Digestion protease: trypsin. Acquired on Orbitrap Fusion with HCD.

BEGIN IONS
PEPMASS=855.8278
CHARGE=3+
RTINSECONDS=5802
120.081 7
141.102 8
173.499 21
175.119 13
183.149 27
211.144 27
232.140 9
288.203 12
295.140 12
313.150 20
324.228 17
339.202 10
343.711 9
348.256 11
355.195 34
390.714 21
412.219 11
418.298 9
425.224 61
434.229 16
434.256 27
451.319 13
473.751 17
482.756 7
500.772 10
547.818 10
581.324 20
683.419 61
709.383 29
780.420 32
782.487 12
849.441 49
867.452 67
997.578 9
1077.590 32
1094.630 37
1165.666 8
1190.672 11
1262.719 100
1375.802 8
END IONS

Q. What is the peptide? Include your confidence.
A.
1. [+304.2071]-EFQASPLLLPAPSQVPQLLGR - 0.99

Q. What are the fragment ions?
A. 120.081 -> immonium F, 175.119 -> y(1), 183.149 -> internal PL-CO, 211.144 -> internal PL, 232.140 -> y(2), 295.140 -> internal PSQ-H2O, 313.150 -> internal PSQ, 324.228 -> internal PLL, 339.202 -> internal PQL, 412.219 -> internal PSQV, 434.256 -> b(1), 547.818 -> y(10)²⁺, 581.324 -> b(2), 683.419 -> y(6), 709.383 -> b(3), 780.420 -> b(4), 782.487 -> y(7), 849.441 -> b(5)-H2O, 867.452 -> b(5), 997.578 -> y(9), 1077.590 -> b(7), 1094.630 -> y(10), 1165.666 -> y(11), 1190.672 -> b(8), 1262.719 -> y(12), 1375.802 -> y(13)